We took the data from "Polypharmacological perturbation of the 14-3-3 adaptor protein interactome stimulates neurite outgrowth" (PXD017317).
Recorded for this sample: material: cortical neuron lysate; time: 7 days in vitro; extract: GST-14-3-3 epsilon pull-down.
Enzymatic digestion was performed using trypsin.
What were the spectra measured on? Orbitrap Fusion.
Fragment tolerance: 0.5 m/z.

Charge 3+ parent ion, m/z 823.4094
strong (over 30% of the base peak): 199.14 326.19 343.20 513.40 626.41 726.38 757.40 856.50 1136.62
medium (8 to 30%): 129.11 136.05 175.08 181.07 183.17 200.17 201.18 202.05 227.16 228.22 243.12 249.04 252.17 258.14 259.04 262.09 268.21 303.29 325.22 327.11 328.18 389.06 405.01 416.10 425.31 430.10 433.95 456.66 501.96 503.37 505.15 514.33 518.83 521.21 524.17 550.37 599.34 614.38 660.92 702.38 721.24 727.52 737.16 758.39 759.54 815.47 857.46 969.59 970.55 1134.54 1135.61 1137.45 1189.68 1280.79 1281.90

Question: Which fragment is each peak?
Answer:
imm Y 136.05
y1 175.08
y3-H2O 325.22
y3-NH3 326.19
y3 343.20
b3-H2O 416.10
b4 505.15
y5 513.40
y5 M+1 514.33
y6 626.41
y7 757.40
y7 M+1 758.39
y8 856.50
y9 969.59
y12 1280.79

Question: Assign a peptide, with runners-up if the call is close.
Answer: C(cam)SWASYMTNSPTLIVMIGLPAR 0.99

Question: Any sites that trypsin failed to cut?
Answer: No.